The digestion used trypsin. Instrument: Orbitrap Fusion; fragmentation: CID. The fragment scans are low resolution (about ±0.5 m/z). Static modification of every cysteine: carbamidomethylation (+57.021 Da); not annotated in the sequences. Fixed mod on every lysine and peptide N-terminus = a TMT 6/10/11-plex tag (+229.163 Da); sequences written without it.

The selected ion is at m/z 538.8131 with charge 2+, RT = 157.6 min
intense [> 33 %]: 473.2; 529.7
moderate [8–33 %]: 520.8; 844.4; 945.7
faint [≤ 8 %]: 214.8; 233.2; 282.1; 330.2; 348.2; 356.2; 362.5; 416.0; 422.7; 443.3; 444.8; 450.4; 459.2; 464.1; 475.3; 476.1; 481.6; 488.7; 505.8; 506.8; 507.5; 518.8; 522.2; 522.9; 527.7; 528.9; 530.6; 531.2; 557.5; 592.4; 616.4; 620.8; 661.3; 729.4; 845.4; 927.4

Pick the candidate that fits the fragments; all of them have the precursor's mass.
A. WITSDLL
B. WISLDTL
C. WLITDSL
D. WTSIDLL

Answer: B, WISLDTL. Match counts for b and y ions: 4 for A, 9 for B, 4 for C and 4 for D.

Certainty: 0.99
Peak labels: 233.2 (y2), 348.2 (y3), 443.3 (y4-H2O), 529.7 (parent-H2O 2+), 616.4 (b3), 729.4 (b4), 844.4 (b5), 845.4 (b5 isotope), 945.7 (b6)